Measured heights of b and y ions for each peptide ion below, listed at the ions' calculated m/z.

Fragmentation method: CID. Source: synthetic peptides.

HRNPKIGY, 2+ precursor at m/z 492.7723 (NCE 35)
1) (182.081 m/z, 9) y1+
2) (239.103 m/z, 7) y2+
3) (253.135 m/z, 2) b4++
4) (294.167 m/z, 8) b2+
5) (317.183 m/z, 35) b5++
6) (346.192 m/z, 2) y6++
7) (352.187 m/z, 9) y3+
8) (373.725 m/z, 100) b6++
9) (402.235 m/z, 80) b7++
10) (408.210 m/z, 11) b3+
11) (424.243 m/z, 2) y7++
12) (480.282 m/z, 5) y4+
13) (577.334 m/z, 11) y5+
14) (633.358 m/z, 37) b5+
15) (691.377 m/z, 7) y6+
16) (746.442 m/z, 5) b6+
17) (803.464 m/z, 2) b7+
18) (847.478 m/z, 3) y7+

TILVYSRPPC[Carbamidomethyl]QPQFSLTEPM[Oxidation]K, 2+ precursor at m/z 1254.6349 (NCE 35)
1) (391.201 m/z, 25) y3+
2) (833.488 m/z, 100) b7+
3) (1041.493 m/z, 12) y17++
4) (1187.624 m/z, 12) b10+
5) (1193.587 m/z, 25) y10+
6) (1315.683 m/z, 50) b11+
7) (1675.782 m/z, 50) y14+
8) (1687.862 m/z, 25) b14+
9) (1887.979 m/z, 25) b16+
10) (1989.026 m/z, 25) b17+

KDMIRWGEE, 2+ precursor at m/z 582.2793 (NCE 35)
1) (244.129 m/z, 9) b2+
2) (244.631 m/z, 1) b4++
3) (277.103 m/z, 1) y2+
4) (375.170 m/z, 4) b3+
5) (415.721 m/z, 2) b6++
6) (444.231 m/z, 3) b7++
7) (460.718 m/z, 3) y7++
8) (488.254 m/z, 4) b4+
9) (508.753 m/z, 34) b8++
10) (518.232 m/z, 12) y8++
11) (520.204 m/z, 11) y4+
12) (644.355 m/z, 18) b5+
13) (676.305 m/z, 34) y5+
14) (789.389 m/z, 25) y6+
15) (830.434 m/z, 6) b6+
16) (887.456 m/z, 6) b7+
17) (920.429 m/z, 56) y7+
18) (1016.498 m/z, 7) b8+
19) (1035.456 m/z, 100) y8+